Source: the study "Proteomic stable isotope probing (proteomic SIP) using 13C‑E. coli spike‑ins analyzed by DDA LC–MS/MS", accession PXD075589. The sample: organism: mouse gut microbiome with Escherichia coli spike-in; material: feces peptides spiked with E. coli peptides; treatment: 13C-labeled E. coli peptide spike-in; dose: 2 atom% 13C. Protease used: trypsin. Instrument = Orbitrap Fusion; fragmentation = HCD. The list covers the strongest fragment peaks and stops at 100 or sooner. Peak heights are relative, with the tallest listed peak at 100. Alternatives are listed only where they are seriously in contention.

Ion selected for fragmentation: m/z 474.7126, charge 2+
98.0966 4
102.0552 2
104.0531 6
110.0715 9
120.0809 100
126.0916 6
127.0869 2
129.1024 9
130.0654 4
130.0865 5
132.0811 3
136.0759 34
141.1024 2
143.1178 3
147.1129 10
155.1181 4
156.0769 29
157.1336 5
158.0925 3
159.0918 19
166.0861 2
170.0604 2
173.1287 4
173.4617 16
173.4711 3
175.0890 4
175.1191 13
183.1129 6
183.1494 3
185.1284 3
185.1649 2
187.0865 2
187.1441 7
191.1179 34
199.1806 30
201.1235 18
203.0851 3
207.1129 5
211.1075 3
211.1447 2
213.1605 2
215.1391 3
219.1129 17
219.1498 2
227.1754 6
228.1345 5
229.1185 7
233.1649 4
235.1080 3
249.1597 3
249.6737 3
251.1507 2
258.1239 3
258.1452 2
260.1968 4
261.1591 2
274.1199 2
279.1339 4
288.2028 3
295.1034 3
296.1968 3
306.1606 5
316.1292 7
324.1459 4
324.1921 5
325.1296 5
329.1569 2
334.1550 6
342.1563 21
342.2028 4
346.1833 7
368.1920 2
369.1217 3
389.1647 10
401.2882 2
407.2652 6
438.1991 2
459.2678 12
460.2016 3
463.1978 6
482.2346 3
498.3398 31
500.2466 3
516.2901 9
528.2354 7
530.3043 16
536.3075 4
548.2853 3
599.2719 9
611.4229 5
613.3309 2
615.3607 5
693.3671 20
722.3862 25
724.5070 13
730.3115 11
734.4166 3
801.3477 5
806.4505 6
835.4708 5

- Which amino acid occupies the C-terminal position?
  The residue is histidine (H).

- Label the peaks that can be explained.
  156.0769 is y1 +H; 342.1563 is y2 +W; 528.2354 is y3 +W; 599.2719 is y4 +A; 730.3115 is y5 +M; 801.3477 is y6 +A; 219.1129 is b2 +FA; 324.1459 is y2-H2O; 191.1179 is a2; 274.1199 is internal AMA; 389.1647 is internal MAW; 460.2016 is internal AMAW; 104.0531 is Imm-M; 110.0715 is Imm-H; 120.0809 is Imm-F; 159.0918 is Imm-W

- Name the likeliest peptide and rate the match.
  FAMAWWH (0.99)